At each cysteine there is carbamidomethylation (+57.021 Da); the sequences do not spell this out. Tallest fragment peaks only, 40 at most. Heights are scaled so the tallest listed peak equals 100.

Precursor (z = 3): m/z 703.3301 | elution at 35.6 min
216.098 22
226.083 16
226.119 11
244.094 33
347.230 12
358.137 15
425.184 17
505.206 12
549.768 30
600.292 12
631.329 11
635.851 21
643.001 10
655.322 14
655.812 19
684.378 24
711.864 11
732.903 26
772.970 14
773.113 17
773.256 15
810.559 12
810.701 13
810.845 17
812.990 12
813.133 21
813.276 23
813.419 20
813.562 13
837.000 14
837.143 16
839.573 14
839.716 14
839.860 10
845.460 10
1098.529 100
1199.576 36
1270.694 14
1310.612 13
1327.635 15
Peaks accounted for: 347.230 y3 | 1098.529 y9 | 549.768 y9++ | 1199.576 y10 | 600.292 y10++ | 1327.635 y11 | 244.094 b2 | 358.137 b3 | 505.206 b4 | 1310.612 y11-NH3 | 655.322 y11-H2O++ | 655.812 y11-NH3++ | 711.864 y12-H2O++ | 226.083 b2-H2O | 216.098 a2 | 425.184 int. NFY
Rank 1: NENFYIQTPEECHVSLK (confidence 0.90)
Share of listed intensity explained: 50%
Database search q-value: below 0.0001
From protein: M-phase phosphoprotein 9 (MPHOSPH9, Q99550)
Taxon: Homo sapiens
Neutral mass: 2106.968 Da
Stretches of unproven order: N1-E2, Y5-I6, P9-V14, S15-K17

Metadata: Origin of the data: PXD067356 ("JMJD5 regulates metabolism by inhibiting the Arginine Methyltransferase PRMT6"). Organisms in this study: Homo sapiens and Mus musculus. The protease used was trypsin. Acquisition: HCD on Orbitrap Fusion Lumos.